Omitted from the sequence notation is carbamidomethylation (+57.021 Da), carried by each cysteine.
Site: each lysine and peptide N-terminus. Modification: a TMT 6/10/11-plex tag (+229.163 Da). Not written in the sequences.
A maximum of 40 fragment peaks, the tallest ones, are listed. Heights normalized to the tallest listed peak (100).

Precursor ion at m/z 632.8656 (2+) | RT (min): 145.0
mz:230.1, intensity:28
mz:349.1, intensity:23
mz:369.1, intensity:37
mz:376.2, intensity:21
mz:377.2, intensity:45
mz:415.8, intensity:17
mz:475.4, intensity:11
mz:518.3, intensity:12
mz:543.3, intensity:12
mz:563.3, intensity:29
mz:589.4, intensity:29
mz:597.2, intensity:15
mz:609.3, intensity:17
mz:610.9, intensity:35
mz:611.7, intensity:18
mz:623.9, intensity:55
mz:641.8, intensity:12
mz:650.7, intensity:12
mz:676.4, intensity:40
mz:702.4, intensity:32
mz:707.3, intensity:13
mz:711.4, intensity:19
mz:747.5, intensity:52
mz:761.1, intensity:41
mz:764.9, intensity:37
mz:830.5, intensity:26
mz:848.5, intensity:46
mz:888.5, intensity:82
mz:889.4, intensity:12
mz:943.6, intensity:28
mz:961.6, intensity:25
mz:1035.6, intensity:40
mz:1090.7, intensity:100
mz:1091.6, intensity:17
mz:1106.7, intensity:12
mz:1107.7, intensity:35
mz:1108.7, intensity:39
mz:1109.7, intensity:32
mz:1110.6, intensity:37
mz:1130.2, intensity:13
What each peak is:
ion	m/z
y4	518.3
y5	589.4
y6	702.4
y7	888.5
b1	377.2
b2	563.3
b3	676.4
b4	747.5
b5	848.5
b6	961.6
b7	1090.7
b5-H2O	830.5
b6-H2O	943.6
a1	349.1
parent-H2O 2+	623.9
y7 13C	889.4
b7 13C	1091.6
Match: FWLATIER
Posterior probability: 0.99
Modifications: only the fixed ones
Chemical formula: C58[13C]4H94N13[15N]O14
Monoisotopic mass: 1263.7178 Da
Mass error: -0.9 ppm
Share of listed intensity explained: 54%
Bond coverage: 7 of 7
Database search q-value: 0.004
Source protein: Collagen alpha-1(IV) chain (COL4A1, P02462)
Taxon: Homo sapiens
Neutral mass: 1263.717 Da
Specificity: one end was not made by the enzyme
Order taken from the database: none

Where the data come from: The sample was prepared from Homo sapiens. The protease here was trypsin. Acquisition details: instrument Orbitrap Fusion, fragmentation CID. MS2 resolution: low (0.5 m/z tolerance).